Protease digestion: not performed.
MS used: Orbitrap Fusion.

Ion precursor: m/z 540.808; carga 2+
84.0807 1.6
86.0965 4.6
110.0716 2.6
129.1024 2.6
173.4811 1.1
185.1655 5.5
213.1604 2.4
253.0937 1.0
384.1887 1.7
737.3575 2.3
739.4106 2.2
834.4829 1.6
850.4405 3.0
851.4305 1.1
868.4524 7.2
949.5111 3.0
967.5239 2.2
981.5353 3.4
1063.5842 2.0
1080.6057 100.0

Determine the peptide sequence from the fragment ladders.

With a charge of 2+, the precursor at m/z 540.808 amounts to 1079.601 Da as a neutral molecule.

The y-ion series, read from the C-terminus, with a start of 19.018 (water plus a proton):
y(n) 384.1887: +365.1709 = a stretch that the mass alone does not identify
y(n) 739.4106: +355.2219 = a stretch that the mass alone does not identify
y(n) 868.4524: +129.0418 = E
y(n) 981.5353: +113.0829 = L/I
What remains between the final y ion and the whole peptide (MH+)? 99.07 = V

b series, read from the N-terminus, beginning at a proton (1.007):
b2 213.1604: +212.1531 = a gap that could be L/I + V
b(n) 834.4829: +621.3225 = a stretch that the mass alone does not identify
b(n) 949.5111: +115.0282 = D
Remaining mass between the last b ion and MH+ - H2O: 113.09 = L/I

The complement of y 384.1887 lies 137.06 from b 834.4829: H

Putting the steps together: VLE[355.2219 Da]HDL. This is not a full sequence. L = Leu or Ile.

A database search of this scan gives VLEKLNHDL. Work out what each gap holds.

KLN accounts for the 355.2219 gap (calc. 355.222).
Total: 1079.598 Da calculated, 1079.601 Da from the precursor.

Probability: 0.99
Fragment assignments:
m/z 84.08: imm K-NH3
m/z 86.10: imm L/I
m/z 110.07: imm H
m/z 185.17: a2+
m/z 213.16: b2+
m/z 384.19: y3+
m/z 739.41: y6+
m/z 834.48: b7+
m/z 850.44: y7-H2O+
m/z 851.43: y7-NH3+
m/z 868.45: y7+
m/z 949.51: b8+
m/z 981.54: y8+
m/z 1080.61: p+